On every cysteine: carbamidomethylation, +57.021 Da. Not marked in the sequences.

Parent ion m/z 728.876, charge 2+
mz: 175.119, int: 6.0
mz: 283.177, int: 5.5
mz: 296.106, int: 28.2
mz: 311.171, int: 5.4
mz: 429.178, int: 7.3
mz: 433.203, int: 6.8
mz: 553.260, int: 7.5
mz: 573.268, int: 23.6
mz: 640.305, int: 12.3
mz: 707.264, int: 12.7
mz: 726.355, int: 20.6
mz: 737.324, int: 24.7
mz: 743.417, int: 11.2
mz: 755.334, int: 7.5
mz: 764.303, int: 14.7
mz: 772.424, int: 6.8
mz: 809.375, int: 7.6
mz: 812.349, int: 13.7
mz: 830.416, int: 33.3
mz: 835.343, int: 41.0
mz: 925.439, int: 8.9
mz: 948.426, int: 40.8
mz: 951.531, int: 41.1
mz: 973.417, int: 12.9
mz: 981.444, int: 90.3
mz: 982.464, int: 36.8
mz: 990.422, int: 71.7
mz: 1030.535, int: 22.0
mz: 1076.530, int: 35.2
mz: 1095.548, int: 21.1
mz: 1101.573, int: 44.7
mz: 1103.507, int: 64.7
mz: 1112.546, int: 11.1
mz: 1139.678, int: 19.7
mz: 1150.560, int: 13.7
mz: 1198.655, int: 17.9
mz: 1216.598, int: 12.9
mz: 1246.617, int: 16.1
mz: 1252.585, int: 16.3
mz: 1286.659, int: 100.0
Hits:
1. FTLLGLGDSNYTR - probable, 90%
Modified residues: none | Chemical formula: C65H101N17O21 | Theoretical neutral mass: 1455.7358 Da | From protein: Methionine synthase reductase (CHLRE_16g683550v5, A0A2K3CUX5) | Organism: Chlamydomonas reinhardtii | Order taken from the database: F1-L3, S9-T12
Assignments: 982.464 -> y9; 737.324 -> y6-H2O; 1095.548 -> y10; 812.349 -> y7; 640.305 -> y5; 925.439 -> y8; 755.334 -> y6; 175.119 -> y1
Probable second peptide in the scan: CYPGGVFDPLKLASEDEER, 3+, precursor 728.01. Ions: 433.203 -> y3; 764.303 -> y6; 835.343 -> y7; 948.426 -> y8; 1076.530 -> y9; 1286.659 -> y11

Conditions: This sample is of Chlamydomonas reinhardtii origin. Peptides were generated by digestion with trypsin. What were the spectra measured on? Q Exactive HF.